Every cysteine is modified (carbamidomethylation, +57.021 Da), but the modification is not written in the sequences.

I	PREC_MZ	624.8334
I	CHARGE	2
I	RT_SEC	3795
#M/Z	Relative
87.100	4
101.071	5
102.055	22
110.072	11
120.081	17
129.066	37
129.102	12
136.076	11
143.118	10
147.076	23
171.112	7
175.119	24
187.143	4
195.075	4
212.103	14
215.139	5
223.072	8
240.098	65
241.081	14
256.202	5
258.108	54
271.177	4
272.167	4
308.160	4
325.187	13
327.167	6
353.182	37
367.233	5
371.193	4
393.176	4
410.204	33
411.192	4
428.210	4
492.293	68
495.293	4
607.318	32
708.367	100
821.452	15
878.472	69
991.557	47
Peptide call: EQLGITDGFIR, 99%
Formula: C55H89N15O18; Theoretical neutral mass: 1247.6510 Da; Mass error: +1.0 ppm; Cleavages seen: 7 of 10; Taxon: Myxococcus xanthus
Fragment assignments: 175.12 y1+; 492.29 y4+; 607.32 y5+; 708.37 y6+; 821.45 y7+; 878.47 y8+; 991.56 y9+; 258.11 b2+; 371.19 b3+; 428.21 b4+; 271.18 y2-NH3+; 240.10 b2-H2O+; 241.08 b2-NH3+; 353.18 b3-H2O+; 410.20 b4-H2O+; 411.19 b4-NH3+; 102.06 a1+; 143.12 LG-CO internal; 171.11 LG internal; 187.14 IT-CO internal; 215.14 IT internal; 101.07 imm Q; 120.08 imm F

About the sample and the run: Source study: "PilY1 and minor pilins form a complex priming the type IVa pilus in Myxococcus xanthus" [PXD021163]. Sample source (organism): Myxococcus xanthus DK 1622. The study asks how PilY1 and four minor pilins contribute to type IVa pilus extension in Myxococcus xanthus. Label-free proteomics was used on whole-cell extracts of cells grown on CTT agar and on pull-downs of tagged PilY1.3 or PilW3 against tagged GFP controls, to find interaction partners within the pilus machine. The peptides result from digestion with trypsin. The mass spectrometer was Q Exactive.